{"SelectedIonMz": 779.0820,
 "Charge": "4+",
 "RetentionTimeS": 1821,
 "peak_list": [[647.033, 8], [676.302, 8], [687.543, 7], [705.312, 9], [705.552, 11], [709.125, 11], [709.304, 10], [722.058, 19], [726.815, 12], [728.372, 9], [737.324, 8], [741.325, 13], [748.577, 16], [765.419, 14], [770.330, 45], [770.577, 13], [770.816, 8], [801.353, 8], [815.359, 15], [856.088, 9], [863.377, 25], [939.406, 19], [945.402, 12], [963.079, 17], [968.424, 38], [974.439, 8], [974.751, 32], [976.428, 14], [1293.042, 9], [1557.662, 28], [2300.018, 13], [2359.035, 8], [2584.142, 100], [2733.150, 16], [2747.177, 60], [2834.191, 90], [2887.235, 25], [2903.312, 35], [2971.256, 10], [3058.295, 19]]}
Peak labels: 815.359 [b7], 945.402 [b27^3+], 976.428 [b19^2+], 2747.177 [b26], 2834.191 [b27]
Rank 1: EFDGKTHPGGPGSDFAGFFHPDGPEYSSSS
P(correct): 35%
Other candidates: -

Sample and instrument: Species sampled: Sus scrofa domesticus. Sample details: material: wound fluid from dressing; time: 24 hours post infection (day 1); extract: endogenous peptides (30 kDa filtrate). Digest: trypsin. Spectra were acquired on timsTOF HT.